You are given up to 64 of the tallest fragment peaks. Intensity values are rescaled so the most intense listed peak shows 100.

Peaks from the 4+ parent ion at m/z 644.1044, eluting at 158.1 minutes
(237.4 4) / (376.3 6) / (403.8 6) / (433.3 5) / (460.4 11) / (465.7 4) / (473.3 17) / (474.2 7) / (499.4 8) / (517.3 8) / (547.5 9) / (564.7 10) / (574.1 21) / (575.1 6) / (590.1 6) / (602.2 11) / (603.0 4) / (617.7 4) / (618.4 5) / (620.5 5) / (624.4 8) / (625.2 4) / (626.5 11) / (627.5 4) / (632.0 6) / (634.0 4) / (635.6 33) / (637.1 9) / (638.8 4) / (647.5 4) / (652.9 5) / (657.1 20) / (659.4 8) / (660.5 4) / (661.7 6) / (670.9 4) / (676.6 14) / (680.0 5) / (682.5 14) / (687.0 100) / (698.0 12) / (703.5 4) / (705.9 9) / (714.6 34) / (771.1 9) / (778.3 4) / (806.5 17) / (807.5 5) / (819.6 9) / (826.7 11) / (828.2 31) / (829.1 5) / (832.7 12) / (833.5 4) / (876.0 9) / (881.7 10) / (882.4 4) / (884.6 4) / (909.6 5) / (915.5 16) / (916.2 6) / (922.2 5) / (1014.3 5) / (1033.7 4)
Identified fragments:
m/z 714.6: y10 2+
m/z 828.2: y12 2+
m/z 574.1: b9 2+
m/z 806.5: b6
m/z 473.3: a3
m/z 460.4: b7 2+
m/z 564.7: b9-H2O 2+
m/z 547.5: y3
m/z 771.1: y11 2+
m/z 659.4: b5
m/z 376.3: y1
m/z 807.5: b6 isotope
m/z 618.4: y4
m/z 433.3: y2
m/z 660.5: b5 isotope
m/z 1033.7: b8
m/z 884.6: y13 2+
m/z 647.5: b10 2+
Match: (+229.16)-TLGSAFLNIM(+15.99)WPHEIANGK(+229.16) - 0.99
Elemental formula: C112[13C]8H187N27[15N]2O31S | Calculated monoisotopic mass: 2572.3878 Da | Intensity explained: 31% | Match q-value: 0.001 | From protein: Integrin alpha-7 (ITGA7, Q13683) | Organism: Homo sapiens | Residues the ladder does not order: T1-A5, W11-I15

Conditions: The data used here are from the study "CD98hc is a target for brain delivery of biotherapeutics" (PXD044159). In terms of species, the sample is from Homo sapiens. Digestion of the proteins employed trypsin. Instrument: Orbitrap Fusion; fragmentation: CID. Fragments were measured at unit resolution, so match them within 0.5 m/z.